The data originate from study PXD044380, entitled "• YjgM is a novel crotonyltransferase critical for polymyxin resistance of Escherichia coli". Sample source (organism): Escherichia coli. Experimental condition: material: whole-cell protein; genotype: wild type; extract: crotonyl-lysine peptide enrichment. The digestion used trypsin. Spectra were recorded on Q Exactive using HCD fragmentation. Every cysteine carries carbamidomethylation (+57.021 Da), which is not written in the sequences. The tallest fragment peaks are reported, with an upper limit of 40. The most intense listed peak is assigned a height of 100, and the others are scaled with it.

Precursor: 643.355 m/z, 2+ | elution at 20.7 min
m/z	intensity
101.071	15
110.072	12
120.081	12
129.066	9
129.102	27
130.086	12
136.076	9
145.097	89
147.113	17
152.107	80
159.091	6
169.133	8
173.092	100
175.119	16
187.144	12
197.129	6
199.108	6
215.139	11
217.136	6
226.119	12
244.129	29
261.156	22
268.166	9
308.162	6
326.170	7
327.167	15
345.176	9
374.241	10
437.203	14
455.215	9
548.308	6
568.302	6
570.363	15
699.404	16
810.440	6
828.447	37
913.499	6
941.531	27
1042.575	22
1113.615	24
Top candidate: TAATLEEK(+68.03)LNK
Certainty: 0.90
Other possibilities: none in contention
Formula: C56H96N14O20; Explained intensity: 75%; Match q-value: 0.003; Taxon: Escherichia coli; Measured neutral mass: 1284.695 Da; Specificity: one end was not made by the enzyme
Annotation: 147.113 = y(1) | 261.156 = y(2) | 374.241 = y(3) | 570.363 = y(4) | 699.404 = y(5) | 828.447 = y(6) | 941.531 = y(7) | 1042.575 = y(8) | 1113.615 = y(9) | 173.092 = b(2) | 244.129 = b(3) | 345.176 = b(4) | 129.102 = y(1)-H2O | 130.086 = y(1)-NH3 | 810.440 = y(6)-H2O | 548.308 = y(9)-H2O(2+) | 226.119 = b(3)-H2O | 327.167 = b(4)-H2O | 145.097 = a(2) | 187.144 = int(TL-CO) | 197.129 = int(TL-H2O) | 215.139 = int(TL) | 308.162 = int(EK(+68.03)-H2O) | 326.170 = int(EK(+68.03)) | 437.203 = int(EEK(+68.03)-H2O) | 455.215 = int(EEK(+68.03)) | 568.302 = int(LEEK(+68.03))